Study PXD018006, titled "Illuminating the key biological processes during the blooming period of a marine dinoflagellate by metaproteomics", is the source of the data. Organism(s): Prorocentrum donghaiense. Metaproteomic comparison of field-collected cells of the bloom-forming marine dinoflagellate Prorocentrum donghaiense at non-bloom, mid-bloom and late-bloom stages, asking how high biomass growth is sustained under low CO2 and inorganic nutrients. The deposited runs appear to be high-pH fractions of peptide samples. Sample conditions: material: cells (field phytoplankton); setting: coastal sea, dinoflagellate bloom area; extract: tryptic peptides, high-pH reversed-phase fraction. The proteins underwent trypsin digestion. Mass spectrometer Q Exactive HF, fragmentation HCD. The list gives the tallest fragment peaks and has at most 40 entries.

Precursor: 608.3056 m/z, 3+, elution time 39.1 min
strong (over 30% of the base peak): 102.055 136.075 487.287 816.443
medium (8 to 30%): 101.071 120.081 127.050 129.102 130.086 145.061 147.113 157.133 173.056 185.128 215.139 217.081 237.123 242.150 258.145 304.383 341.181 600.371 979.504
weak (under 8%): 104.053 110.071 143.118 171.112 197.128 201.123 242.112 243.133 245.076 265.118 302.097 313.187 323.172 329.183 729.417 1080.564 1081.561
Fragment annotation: imm(E) at 102.055, y(1)-H2O at 129.102, y(1)-NH3 at 130.086, imm(Y) at 136.075, internal AV-CO at 143.118, a(2) at 145.061, y(1) at 147.113, internal AI-CO at 157.133, internal AV at 171.112, b(2) at 173.056, internal AI at 185.128, internal IT-H2O at 197.128, internal IT at 215.139, internal ES at 217.081, internal TY-CO at 237.123, internal PGS at 242.112, internal AVA at 242.150, internal EL at 243.133, internal DE at 245.076, internal SAV at 258.145, internal TY at 265.118, b(3) at 302.097, internal SAVA at 329.183, internal PGSV at 341.181, y(5) at 487.287, y(6) at 600.371, y(7) at 729.417, y(8) at 816.443, y(9) at 979.504, y(10) at 1080.564, y(10) M+1 at 1081.561
Leading candidate: GDESAVAITYSELPGSVK (near certain)
Formula: C79H127N19O30
Mass error: -2.5 ppm
Matched intensity: 84%
Measured neutral mass: 1821.895 Da
Residues whose order the peaks leave open: G1-D2, S4-I8, P14-V17